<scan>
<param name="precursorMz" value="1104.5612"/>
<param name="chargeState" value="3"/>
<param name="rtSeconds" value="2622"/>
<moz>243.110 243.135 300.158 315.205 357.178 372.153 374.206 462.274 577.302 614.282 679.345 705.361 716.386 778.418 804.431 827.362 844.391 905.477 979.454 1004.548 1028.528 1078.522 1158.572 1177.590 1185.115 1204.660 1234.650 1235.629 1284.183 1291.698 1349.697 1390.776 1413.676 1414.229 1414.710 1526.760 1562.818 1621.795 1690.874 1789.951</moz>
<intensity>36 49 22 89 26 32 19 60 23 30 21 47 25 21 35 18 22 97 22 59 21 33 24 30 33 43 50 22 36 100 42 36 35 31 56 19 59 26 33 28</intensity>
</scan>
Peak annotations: 315.21 = y3, 462.27 = y4, 577.30 = y5, 705.36 = y6, 804.43 = y7, 905.48 = y8, 1004.55 = y9, 1204.66 = y11, 1291.70 = y12, 1390.78 = y13, 1562.82 = y15, 1690.87 = y16, 1789.95 = y17, 1028.53 = y19++, 1185.12 = y22++, 1234.65 = y23++, 1284.18 = y24++, 1349.70 = y25++, 1414.23 = y26++, 243.14 = b2, 357.18 = b3, 614.28 = b5, 844.39 = b7, 1621.80 = b14, 1526.76 = y28-NH3++, 827.36 = b7-NH3, 243.11 = internal-NQ, 372.15 = internal-ENQ
Peptide call: LENQEMVVLEAHEVQGDVSVTVTVQDFPAK (0.99)
Modified residues: none
Chemical formula: C144H231N37O50S
Mass error: +6.8 ppm
Matched intensity: 78%
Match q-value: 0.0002
Protein's organism: Equus caballus
Precursor neutral mass: 3310.662 Da

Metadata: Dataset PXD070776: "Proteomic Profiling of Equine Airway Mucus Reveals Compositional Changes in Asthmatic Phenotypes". Biological source: Equus caballus. Digestion protease: trypsin. MS instrument: Q Exactive HF | fragmentation: HCD.